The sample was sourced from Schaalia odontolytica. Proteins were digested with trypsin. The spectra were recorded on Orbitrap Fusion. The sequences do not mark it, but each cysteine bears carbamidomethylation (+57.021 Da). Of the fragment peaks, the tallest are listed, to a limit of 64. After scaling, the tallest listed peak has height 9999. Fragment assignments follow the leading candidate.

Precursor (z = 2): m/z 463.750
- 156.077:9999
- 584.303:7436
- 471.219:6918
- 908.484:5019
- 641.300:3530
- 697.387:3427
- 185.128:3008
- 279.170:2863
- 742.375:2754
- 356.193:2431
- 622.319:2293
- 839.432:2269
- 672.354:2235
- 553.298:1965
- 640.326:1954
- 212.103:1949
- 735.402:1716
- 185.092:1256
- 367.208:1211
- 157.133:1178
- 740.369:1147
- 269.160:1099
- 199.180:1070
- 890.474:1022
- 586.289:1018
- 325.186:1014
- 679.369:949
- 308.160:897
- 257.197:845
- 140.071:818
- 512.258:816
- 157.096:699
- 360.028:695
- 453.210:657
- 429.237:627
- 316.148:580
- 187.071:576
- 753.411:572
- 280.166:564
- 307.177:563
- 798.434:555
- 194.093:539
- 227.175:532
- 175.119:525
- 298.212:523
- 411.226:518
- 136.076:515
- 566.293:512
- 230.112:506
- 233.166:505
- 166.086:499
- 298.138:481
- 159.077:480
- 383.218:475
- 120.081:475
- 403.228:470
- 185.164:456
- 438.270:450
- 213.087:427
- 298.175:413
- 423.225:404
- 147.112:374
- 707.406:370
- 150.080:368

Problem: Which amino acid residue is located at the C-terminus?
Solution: Histidine, symbol H.

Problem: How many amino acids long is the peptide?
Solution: 8 residues.

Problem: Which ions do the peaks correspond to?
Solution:
156.077 → y1 +H
269.160 → y2 +L
356.193 → y3 +S
471.219 → y4 +D
584.303 → y5 +I
697.387 → y6 +I
798.434 → y7 +T
230.112 → b2 +QT
453.210 → y4-H2O
566.293 → y5-H2O
679.369 → y6-H2O
212.103 → b2-H2O
213.087 → b2-NH3
325.186 → b3-H2O
438.270 → b4-H2O
553.298 → b5-H2O
640.326 → b6-H2O
753.411 → b7-H2O
199.180 → internal-II-CO
227.175 → internal-II
298.138 → internal-IDS-H2O
316.148 → internal-IDS
429.237 → internal-IIDS

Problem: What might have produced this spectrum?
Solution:
#1 QTIIDSLH (99%)

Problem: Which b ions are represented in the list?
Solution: b2.

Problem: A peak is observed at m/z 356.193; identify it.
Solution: The annotation at m/z 356.193 is y3, which stands for the last 3 residues (SLH), charge 1+.